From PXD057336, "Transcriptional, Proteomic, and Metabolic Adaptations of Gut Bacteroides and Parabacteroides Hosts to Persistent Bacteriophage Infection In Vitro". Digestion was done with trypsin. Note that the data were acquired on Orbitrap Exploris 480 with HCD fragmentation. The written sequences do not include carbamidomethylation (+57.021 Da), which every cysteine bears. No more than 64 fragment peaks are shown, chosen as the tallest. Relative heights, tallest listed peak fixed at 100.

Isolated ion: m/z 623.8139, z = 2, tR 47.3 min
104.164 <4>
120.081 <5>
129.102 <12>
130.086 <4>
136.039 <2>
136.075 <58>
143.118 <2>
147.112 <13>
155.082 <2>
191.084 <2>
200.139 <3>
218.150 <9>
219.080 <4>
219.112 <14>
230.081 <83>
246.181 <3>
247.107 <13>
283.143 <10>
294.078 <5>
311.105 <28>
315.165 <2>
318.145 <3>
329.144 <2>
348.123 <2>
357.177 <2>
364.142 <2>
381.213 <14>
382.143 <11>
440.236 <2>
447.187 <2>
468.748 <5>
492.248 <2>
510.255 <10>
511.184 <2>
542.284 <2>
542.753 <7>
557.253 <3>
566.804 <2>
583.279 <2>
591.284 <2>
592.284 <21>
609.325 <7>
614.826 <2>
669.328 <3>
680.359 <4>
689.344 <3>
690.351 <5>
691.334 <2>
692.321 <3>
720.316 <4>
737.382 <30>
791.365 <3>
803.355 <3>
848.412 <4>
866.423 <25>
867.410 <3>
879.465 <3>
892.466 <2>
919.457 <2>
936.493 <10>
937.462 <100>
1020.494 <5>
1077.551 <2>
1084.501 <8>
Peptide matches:
  YFGPINGHDVK - 99%
Mods: none
Molecular formula: C58H83N15O16
Theoretical neutral mass: 1245.6142 Da
Error: -0.8 ppm
Intensity explained: 21%
Protein match: 1-deoxy-D-xylulose-5-phosphate synthase (dxs, A0A139LEV4)
Protein positions: 288-298
Species: Bacteroides intestinalis
Precursor neutral mass: 1245.613 Da
Assigned peaks:
136.08 imm(Y)
147.11 y1
129.10 y1-H2O
936.49 y9
283.14 a2
468.75 y9(2+)
120.08 imm(F)
130.09 y1-NH3
246.18 y2
669.33 y6
879.47 y8
542.28 y10(2+)
440.24 y8(2+)
919.46 y9-NH3
Another precursor seems to contribute: YM[+15.9949]AEGAVEYAK (2+, m/z 624.28): y2 218.15, b2 311.11, y3 381.21, b3 382.14, y4 510.26, b4 511.18, y5 609.33, y6 680.36, y7 737.38, y8 866.42, y9 937.46, y10 1084.50